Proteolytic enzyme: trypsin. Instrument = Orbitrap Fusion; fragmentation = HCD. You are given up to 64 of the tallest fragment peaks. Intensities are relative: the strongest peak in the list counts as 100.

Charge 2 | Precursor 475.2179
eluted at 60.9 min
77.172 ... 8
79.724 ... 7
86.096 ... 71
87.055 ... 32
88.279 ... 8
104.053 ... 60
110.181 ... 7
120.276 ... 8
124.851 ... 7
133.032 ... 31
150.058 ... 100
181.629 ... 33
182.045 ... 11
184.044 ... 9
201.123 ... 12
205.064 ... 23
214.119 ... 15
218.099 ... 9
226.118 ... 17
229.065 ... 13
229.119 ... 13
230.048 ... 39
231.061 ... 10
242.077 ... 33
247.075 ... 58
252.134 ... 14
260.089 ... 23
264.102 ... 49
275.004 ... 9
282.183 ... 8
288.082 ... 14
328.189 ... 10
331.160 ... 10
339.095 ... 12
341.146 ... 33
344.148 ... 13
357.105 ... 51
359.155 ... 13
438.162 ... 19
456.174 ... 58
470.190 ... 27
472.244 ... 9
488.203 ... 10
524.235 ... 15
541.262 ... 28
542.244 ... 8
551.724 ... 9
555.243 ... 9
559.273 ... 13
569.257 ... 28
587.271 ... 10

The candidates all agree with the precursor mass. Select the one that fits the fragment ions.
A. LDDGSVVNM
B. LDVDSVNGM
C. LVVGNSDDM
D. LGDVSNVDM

Candidate A.

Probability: 0.99
Labelled peaks:
y1	150.06
L/I immonium	86.10
M immonium	104.05
y2-NH3	247.08
y2	264.10
DGS-H2O internal	242.08
N immonium	87.06
b6-H2O	569.26
b5-H2O	470.19
DGS internal	260.09
DDG internal	288.08
b3	344.15
a6	559.27
DGSV internal	359.16
b2	229.12
a2	201.12
b6	587.27
b5	488.20